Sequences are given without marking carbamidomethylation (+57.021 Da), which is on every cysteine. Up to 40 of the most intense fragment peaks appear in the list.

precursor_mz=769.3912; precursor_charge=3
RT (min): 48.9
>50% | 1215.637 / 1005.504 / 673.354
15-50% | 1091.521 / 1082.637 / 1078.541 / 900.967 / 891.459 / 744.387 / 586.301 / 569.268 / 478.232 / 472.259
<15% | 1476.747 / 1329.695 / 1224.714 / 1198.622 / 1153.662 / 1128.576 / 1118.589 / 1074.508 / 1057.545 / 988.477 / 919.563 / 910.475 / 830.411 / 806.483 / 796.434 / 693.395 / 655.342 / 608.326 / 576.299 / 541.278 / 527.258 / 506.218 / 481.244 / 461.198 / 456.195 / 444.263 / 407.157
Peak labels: 576.30 y5, 673.35 y6 +P, 744.39 y7 +A, 891.46 y8 +F, 1005.50 y9 +N, 1118.59 y10 +L, 1215.64 y11 +P, 608.33 y11(2+), 1329.70 y12 +N, 1476.75 y13 +F, 900.97 y17(2+), 506.22 b5, 830.41 b9, 1091.52 b11 +FN, 655.34 y6-H2O, 988.48 y9-NH3, 1198.62 y11-NH3, 1074.51 b11-NH3, 478.23 a5, 472.26 int IFNP, 586.30 int PGGIFN
Proposed sequence: GEVGYPGGIFNPLNFAPTQEAK
Probability: 0.90
PTMs: none
Molecular formula: C106H156N26O32
Explained intensity: 75%
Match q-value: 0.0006
Neutral mass: 2305.152 Da

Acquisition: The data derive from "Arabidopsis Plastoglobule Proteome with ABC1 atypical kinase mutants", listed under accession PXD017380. The specimen is from Arabidopsis thaliana. The sample: strain: Col-0; time: 2.5 weeks growth; medium: soil, 16 hour photoperiod. Digested with trypsin. Measurements were performed with Q Exactive as the instrument.